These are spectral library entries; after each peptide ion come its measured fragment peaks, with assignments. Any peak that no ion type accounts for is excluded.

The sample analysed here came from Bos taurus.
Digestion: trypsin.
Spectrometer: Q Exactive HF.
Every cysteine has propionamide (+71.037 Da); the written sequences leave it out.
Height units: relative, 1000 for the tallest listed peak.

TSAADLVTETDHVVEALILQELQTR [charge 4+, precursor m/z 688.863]
774.4084 ; intensité 1000 = y(6)
646.3503 ; intensité 667 = y(5)
887.4904 ; intensité 566 = y(7)
517.3077 ; intensité 485 = y(4)
820.3896 ; intensité 267 = b(16)^2
785.3734 ; intensité 246 = b(15)^2 iso1
784.8760 ; intensité 209 = b(15)^2
404.2251 ; intensité 204 = y(3)
757.3865 ; intensité 201 = y(6)-NH3
276.1663 ; intensité 162 = y(2)
378.7025 ; intensité 159 = y(6)-H2O^2
242.1487 ; intensité 152 = int(LQ)
242.1138 ; intensité 145 = b(3)-H2O
811.3870 ; intensité 143 = b(16)-H2O^2
1000.5779 ; intensité 130 = y(8)
258.1081 ; intensité 114 = int(QE)
670.8204 ; intensité 112 = b(13)^2
189.0858 ; intensité 102 = b(2)
559.2692 ; intensité 98 = b(6)
1639.7632 ; intensité 98 = b(16)
658.3400 ; intensité 92 = b(7)
446.1859 ; intensité 87 = b(5)
541.2590 ; intensité 82 = b(6)-H2O
199.1812 ; intensité 79 = int(LI-CO)
640.3278 ; intensité 76 = b(7)-H2O
756.3969 ; intensité 75 = y(6)-H2O
260.1239 ; intensité 73 = b(3)
870.4637 ; intensité 71 = y(7)-NH3
371.1914 ; intensité 70 = int(LQE)
331.1615 ; intensité 69 = b(4)
775.8683 ; intensité 67 = b(15)-H2O^2
444.2502 ; intensité 65 = y(7)^2
1340.6305 ; intensité 63 = b(13)
720.8513 ; intensité 58 = b(14)^2 iso1
428.1761 ; intensité 53 = b(5)-H2O
229.1175 ; intensité 49 = int(DL)
387.1978 ; intensité 47 = y(3)-NH3
227.1745 ; intensité 47 = int(LI)
720.3506 ; intensité 47 = b(14)^2
1752.8645 ; intensité 47 = b(17)
876.9259 ; intensité 45 = b(17)^2
300.1544 ; intensité 44 = int(ADL)
201.1225 ; intensité 43 = int(VT)
628.3374 ; intensité 38 = y(5)-H2O
345.1425 ; intensité 34 = int(SAAD)
741.3730 ; intensité 33 = b(8)-H2O
867.9405 ; intensité 32 = b(17)-H2O^2
386.2142 ; intensité 31 = y(3)-H2O
Estimated confidence: 99%

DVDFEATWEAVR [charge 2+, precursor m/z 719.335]
187.1075 ; intensité 1000 = a(2)
832.4269 ; intensité 666 = y(7)
330.1291 ; intensité 529 = b(3)
215.1024 ; intensité 452 = b(2)
961.4724 ; intensité 439 = y(8)
120.0809 ; intensité 424 = imm(F)
761.3948 ; intensité 404 = y(6)
235.1073 ; intensité 308 = int(DF-CO)
175.1188 ; intensité 287 = y(1)
1223.5734 ; intensité 276 = y(10)
660.3452 ; intensité 267 = y(5)
1108.5430 ; intensité 266 = y(9)
263.1025 ; intensité 180 = int(DF)
345.2236 ; intensité 162 = y(3)
277.1178 ; intensité 127 = int(FE)
392.1424 ; intensité 123 = int(DFE)
474.2652 ; intensité 101 = y(4)
274.1864 ; intensité 81 = y(2)
477.1944 ; intensité 80 = b(4)
249.1225 ; intensité 73 = int(FE-CO)
743.3746 ; intensité 57 = y(6)-H2O
159.0906 ; intensité 54 = imm(W)
102.0547 ; intensité 49 = imm(E)
Estimated confidence: 99%

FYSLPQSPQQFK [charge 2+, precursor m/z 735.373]
959.4944 ; intensité 1000 = y(8)
380.1593 ; intensité 642 = b(3)-H2O
283.1429 ; intensité 580 = a(2)
120.0807 ; intensité 476 = imm(F)
136.0754 ; intensité 461 = imm(Y)
398.1695 ; intensité 387 = b(3)
311.1379 ; intensité 355 = b(2)
480.2490 ; intensité 276 = y(8)^2
647.3489 ; intensité 244 = y(5)
1159.6141 ; intensité 151 = y(10)
718.3502 ; intensité 134 = b(6)-H2O
129.1019 ; intensité 96 = y(1)-H2O
147.1125 ; intensité 95 = y(1)
226.1179 ; intensité 90 = int(PQ)
173.1283 ; intensité 67 = int(SL-CO)
666.3188 ; intensité 64 = int(PQSPQQ)
313.1511 ; intensité 56 = int(PQS)
354.1771 ; intensité 56 = int(PQQ)
1072.5757 ; intensité 53 = y(9)
130.0860 ; intensité 52 = y(1)-NH3
294.1828 ; intensité 49 = y(2)
862.4464 ; intensité 47 = y(7)
493.2453 ; intensité 45 = b(4)-H2O
422.2376 ; intensité 41 = y(3)
223.1069 ; intensité 40 = int(YS-CO)
501.2424 ; intensité 34 = int(PQQF)
201.1227 ; intensité 33 = int(SL)
942.4744 ; intensité 33 = y(8)-NH3
251.1030 ; intensité 32 = int(YS)
471.7372 ; intensité 32 = y(8)-NH3^2
538.2632 ; intensité 31 = int(PQSPQ)
441.2085 ; intensité 25 = int(QSPQ)
198.1249 ; intensité 18 = int(PQ-CO)
Estimated confidence: 99%

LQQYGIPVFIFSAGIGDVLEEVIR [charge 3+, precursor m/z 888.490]
1029.5524 ; intensité 1000 = y(9)
1199.6586 ; intensité 575 = y(11)
703.3739 ; intensité 337 = b(6)
758.4379 ; intensité 255 = y(6)
857.5082 ; intensité 223 = y(7)
972.5221 ; intensité 215 = y(8)
242.1483 ; intensité 191 = b(2)
1270.7170 ; intensité 184 = y(12)
1046.5663 ; intensité 183 = b(9)
1357.7241 ; intensité 170 = y(13)
645.3536 ; intensité 168 = y(5)
1142.6328 ; intensité 163 = y(10)
516.3135 ; intensité 160 = y(4)
899.4979 ; intensité 133 = b(8)
288.2021 ; intensité 123 = y(2)
197.1282 ; intensité 118 = int(PV)
1504.8009 ; intensité 117 = y(14)
344.1970 ; intensité 115 = int(PVF)
370.2077 ; intensité 100 = b(3)
387.2665 ; intensité 96 = y(3)
457.2780 ; intensité 91 = int(IPVF)
590.2894 ; intensité 86 = b(5)
604.3484 ; intensité 85 = int(PVFIF)
573.2659 ; intensité 83 = b(5)-NH3
686.3467 ; intensité 77 = b(6)-NH3
685.3679 ; intensité 58 = b(6)-H2O
349.1496 ; intensité 48 = int(QYG)
211.1445 ; intensité 45 = int(IP)
800.4416 ; intensité 41 = b(7)
261.1591 ; intensité 40 = int(FI)
Estimated confidence: 99%